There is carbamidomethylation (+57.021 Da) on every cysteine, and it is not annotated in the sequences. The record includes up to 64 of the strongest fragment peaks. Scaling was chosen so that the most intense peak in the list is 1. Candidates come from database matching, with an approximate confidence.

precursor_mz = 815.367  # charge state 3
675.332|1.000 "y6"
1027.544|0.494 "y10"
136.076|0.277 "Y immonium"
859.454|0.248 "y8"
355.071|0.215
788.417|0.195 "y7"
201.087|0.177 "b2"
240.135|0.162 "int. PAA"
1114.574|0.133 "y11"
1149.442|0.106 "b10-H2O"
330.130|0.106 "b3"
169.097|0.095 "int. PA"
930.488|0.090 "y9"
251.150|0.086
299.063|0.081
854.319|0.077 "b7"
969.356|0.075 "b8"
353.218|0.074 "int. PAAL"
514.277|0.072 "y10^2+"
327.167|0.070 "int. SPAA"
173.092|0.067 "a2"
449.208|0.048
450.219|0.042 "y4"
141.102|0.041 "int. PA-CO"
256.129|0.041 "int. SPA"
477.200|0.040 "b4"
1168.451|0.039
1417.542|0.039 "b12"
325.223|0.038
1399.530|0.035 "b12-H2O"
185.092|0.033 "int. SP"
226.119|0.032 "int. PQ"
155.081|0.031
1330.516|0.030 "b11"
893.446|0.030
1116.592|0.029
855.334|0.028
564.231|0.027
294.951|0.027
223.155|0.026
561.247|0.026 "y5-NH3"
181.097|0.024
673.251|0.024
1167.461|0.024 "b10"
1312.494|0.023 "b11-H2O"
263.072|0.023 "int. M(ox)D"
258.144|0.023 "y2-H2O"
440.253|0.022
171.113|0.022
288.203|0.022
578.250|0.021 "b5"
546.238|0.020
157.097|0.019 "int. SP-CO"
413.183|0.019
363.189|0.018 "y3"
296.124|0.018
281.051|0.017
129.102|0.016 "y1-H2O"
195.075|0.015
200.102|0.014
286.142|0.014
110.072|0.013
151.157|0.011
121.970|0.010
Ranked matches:
1. AEEFTEM(ox)DPTYSPAALPQSSEK (confidence 99%)
Formula: C105H158N24O41S; Theoretical neutral mass: 2443.0737 Da; Share of listed intensity explained: 81%; Bonds covered: 15 of 21; Neutral mass: 2443.079 Da

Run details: Derived from Homo sapiens. For these spectra the fragmentation method was HCD.